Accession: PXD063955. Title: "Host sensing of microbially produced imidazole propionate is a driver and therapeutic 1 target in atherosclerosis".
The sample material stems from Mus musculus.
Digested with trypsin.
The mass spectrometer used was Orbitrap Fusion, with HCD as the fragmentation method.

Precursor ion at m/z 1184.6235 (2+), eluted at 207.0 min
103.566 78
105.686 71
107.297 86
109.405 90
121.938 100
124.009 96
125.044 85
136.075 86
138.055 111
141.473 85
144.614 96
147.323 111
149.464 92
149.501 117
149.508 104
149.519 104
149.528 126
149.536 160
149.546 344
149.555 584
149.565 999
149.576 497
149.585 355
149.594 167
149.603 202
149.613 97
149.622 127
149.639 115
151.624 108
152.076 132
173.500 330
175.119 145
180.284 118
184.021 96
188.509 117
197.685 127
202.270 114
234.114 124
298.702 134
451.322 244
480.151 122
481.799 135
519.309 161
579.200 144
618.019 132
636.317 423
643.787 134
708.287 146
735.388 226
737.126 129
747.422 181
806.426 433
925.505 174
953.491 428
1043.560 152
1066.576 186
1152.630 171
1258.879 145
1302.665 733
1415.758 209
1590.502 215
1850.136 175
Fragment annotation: 175.119 y1; 1302.665 y13; 1415.758 y14; 636.317 b3; 735.388 b4; 806.426 b5; 953.491 b6; 1066.576 b7
Candidate: (+304.21)-ESDVAFIPTSGLSGENLTAR
Certainty: 0.90
Mods: a TMTpro tag on the N-terminus
Calculated monoisotopic mass: 2367.2243 Da
Precursor error: +3.5 ppm
Explained intensity: 23%
Bonds covered: 6 of 19
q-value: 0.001
Protein: HBS1-like protein (Hbs1l, Q69ZS7)
Protein positions: 434-453